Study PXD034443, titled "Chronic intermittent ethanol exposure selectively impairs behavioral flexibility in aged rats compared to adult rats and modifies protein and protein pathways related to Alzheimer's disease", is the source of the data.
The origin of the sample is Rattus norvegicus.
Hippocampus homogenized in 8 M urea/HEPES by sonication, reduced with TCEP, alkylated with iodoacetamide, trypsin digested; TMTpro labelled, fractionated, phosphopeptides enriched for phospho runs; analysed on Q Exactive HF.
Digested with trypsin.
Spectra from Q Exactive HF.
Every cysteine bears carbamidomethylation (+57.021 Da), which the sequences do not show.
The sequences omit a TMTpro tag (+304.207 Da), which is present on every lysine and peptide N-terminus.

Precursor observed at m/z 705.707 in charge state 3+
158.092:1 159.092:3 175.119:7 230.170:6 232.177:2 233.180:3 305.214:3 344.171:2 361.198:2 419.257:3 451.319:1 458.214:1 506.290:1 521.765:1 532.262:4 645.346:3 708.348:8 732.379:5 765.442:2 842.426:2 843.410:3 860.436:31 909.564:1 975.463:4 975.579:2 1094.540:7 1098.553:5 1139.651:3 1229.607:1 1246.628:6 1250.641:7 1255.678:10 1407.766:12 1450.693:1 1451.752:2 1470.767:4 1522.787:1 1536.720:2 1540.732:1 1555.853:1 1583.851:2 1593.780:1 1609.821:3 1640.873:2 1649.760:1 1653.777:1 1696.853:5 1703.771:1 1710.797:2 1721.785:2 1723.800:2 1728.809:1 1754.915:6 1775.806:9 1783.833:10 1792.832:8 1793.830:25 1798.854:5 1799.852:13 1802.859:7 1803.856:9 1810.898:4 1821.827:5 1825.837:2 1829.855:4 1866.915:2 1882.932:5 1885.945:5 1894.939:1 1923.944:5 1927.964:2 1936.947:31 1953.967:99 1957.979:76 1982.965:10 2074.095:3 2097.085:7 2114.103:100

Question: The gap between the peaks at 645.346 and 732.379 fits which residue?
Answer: The residue mass of serine (S) is 87.032, which matches the gap of 87.033.

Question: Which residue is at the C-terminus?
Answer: The residue is arginine (R).

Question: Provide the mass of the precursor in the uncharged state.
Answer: Taking the proton mass 1.00728 off the m/z and then multiplying by 3 gives 2114.099 Da.

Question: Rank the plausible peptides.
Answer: NSSDKDQSLGNWR (confident)

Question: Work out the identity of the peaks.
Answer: 158.092 is y1-NH3 | 159.092 is Imm-W | 175.119 is y1 | 305.214 is whole tag | 344.171 is y2-NH3 | 361.198 is y2 | 419.257 is b1 | 458.214 is y3-NH3 | 506.290 is b2 | 532.262 is y4 | 645.346 is y5 | 708.348 is b4 | 732.379 is y6 | 842.426 is y7-H2O | 843.410 is y7-NH3 | 860.436 is y7 | 975.463 is y8 | 1255.678 is b6 | 1407.766 is y9 | 1470.767 is b8 | 1522.787 is y10 | 1555.853 is a9 | 1583.851 is b9 | 1609.821 is y11 | 1640.873 is b10 | 1696.853 is y12 | 1754.915 is b11